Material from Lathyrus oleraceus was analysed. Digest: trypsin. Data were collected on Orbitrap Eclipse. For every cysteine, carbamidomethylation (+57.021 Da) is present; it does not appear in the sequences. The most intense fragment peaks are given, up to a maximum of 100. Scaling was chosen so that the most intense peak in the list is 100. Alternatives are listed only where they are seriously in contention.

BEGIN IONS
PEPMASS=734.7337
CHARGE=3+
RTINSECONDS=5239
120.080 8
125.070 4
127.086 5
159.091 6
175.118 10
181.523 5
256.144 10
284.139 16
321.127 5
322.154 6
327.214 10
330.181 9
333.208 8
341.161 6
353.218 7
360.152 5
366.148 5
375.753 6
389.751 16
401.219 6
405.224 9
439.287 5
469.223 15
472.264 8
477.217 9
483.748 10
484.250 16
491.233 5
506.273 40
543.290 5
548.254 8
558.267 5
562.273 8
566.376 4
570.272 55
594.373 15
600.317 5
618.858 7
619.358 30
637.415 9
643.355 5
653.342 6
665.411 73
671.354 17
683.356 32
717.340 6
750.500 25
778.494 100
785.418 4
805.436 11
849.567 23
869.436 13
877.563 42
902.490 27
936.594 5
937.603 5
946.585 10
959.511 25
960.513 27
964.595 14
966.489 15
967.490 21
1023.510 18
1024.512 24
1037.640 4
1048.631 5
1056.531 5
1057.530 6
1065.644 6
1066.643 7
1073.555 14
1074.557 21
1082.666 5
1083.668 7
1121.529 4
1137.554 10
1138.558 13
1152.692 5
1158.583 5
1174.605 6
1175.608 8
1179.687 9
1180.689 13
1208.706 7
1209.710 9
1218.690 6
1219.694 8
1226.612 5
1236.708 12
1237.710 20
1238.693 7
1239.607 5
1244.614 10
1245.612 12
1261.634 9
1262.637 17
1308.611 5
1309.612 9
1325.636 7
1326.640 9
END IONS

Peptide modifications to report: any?
Yes, the peptide bears oxidation on M19.

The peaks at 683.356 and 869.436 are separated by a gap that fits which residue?
Between the peaks lies a gap of 186.080, matching tryptophan (W), for which the residue mass is 186.079.

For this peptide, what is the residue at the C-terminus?
It is arginine (R).

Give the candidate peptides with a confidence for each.
1) LGRPAVALVSTNGPWITFM(ox)R (99%)

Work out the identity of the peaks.
120.080: imm. F, 159.091: imm. W, 175.118: y1, 256.144: internal PW-CO, 284.139: internal PW, 322.154: y2, 327.214: b3, 333.208: b7(2+), 341.161: internal GPW, 360.152: internal STNG, 389.751: b8(2+), 401.219: internal WIT, 405.224: y3-CH4SO, 439.287: b9(2+), 469.223: y3, 483.748: y7(2+), 506.273: y4-CH4SO, 566.376: a6, 570.272: y4, 594.373: b6, 618.858: b13(2+), 619.358: y5-CH4SO, 637.415: a7, 665.411: b7, 683.356: y5, 750.500: a8, 778.494: b8, 805.436: y6-CH4SO, 849.567: a9, 869.436: y6, 877.563: b9, 902.490: y7-CH4SO, 936.594: a10, 937.603: a10 M+1, 946.585: b10-H2O, 959.511: y8-CH4SO, 960.513: y8-CH4SO M+1, 964.595: b10, 966.489: y7, 1023.510: y8, 1065.644: b11, 1066.643: b11 M+1, 1073.555: y9-CH4SO, 1137.554: y9, 1138.558: y9 M+1, 1174.605: y10-CH4SO, 1175.608: y10-CH4SO M+1, 1179.687: b12, 1180.689: b12 M+1, 1208.706: a13, 1209.710: a13 M+1, 1218.690: b13-H2O, 1219.694: b13-H2O M+1, 1236.708: b13, 1261.634: y11-CH4SO, 1308.611: y11-NH3, 1325.636: y11, 1326.640: y11 M+1

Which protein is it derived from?
Uncharacterized protein (KIW84_054176, A0A9D5AHZ8, Pisum sativum), residues 145 to 164.

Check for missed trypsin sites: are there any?
Missed sites: 0.

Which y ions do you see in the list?
y1, y2, y3, y4, y5, y6, y7, y8, y9 and y11.